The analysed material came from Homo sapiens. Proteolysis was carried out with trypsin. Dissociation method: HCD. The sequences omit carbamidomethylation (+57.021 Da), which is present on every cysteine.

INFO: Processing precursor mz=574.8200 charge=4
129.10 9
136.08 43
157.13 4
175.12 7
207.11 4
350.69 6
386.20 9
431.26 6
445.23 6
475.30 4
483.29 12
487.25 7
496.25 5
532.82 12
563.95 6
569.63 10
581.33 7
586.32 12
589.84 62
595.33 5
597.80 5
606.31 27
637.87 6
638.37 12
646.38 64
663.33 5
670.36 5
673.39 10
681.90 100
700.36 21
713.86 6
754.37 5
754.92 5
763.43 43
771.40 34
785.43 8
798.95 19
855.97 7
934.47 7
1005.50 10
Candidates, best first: {"KVDGSVNAYAINVSQKRKYR": "99%"}
Mods: none
Chemical formula: C100H166N32O30
Monoisotopic mass: 2295.2448 Da
Precursor error: +2.7 ppm
Intensity explained: 81%
Cleavages seen: 10 of 19
Taxon: Homo sapiens
Residues whose order the peaks leave open: K1-S5, S14-Y19
Fragment matches: 681.90 y11++, 646.38 y10++, 589.84 y9++, 136.08 imm Y, 763.43 y12++, 771.40 b8+, 700.36 b7+, 798.95 y13++, 586.32 b6+, 532.82 y8++, 483.29 y7++, 673.39 y11-NH3++, 1005.50 b10+, 386.20 b8++, 175.12 y1+, 855.97 y14++, 487.25 b5+, 581.33 y9-NH3++, 934.47 b9+, 637.87 y10-NH3++, 431.26 y10+++, 350.69 b7++, 754.92 y12-NH3++, 754.37 b8-NH3+